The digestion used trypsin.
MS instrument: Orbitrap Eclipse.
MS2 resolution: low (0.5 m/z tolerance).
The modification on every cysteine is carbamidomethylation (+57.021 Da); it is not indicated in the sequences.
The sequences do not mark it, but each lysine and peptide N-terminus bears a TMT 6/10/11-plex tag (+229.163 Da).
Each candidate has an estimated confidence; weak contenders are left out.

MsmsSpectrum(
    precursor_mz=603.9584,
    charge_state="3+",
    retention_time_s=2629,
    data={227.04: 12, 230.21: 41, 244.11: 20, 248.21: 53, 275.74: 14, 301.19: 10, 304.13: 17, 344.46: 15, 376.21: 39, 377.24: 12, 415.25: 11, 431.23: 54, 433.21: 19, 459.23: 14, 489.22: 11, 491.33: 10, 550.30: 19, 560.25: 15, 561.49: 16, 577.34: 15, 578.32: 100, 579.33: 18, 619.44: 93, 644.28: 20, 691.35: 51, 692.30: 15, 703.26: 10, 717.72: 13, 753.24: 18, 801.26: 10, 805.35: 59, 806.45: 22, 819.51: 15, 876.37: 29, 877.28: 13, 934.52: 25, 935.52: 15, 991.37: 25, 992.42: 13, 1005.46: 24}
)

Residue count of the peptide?
Number of residues: 13.

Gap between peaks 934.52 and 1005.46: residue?
Between the peaks lies a gap of 70.94, matching alanine (A), for which the residue mass is 71.04.

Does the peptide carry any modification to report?
No.

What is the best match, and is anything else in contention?
NSFLQDAWGEEER
Confidence in the match: 99%

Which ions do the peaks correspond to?
304.13 (y2); 415.25 (y3-H2O); 431.23 (b2); 433.21 (y3); 550.30 (a3); 560.25 (y9++ or b3-H2O); 578.32 (b3); 579.33 (b3 isotope); 619.44 (y5); 691.35 (b4); 692.30 (b4 isotope); 805.35 (y6); 806.45 (y6 isotope); 819.51 (b5); 876.37 (y7); 877.28 (y7 isotope); 934.52 (b6); 935.52 (b6 isotope); 991.37 (y8); 992.42 (y8 isotope); 1005.46 (b7)

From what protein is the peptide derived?
Galectin-8 (Lgals8, Q9JL15), residues 241 to 253.

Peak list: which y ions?
y2, y3, y5, y6, y7 and y8.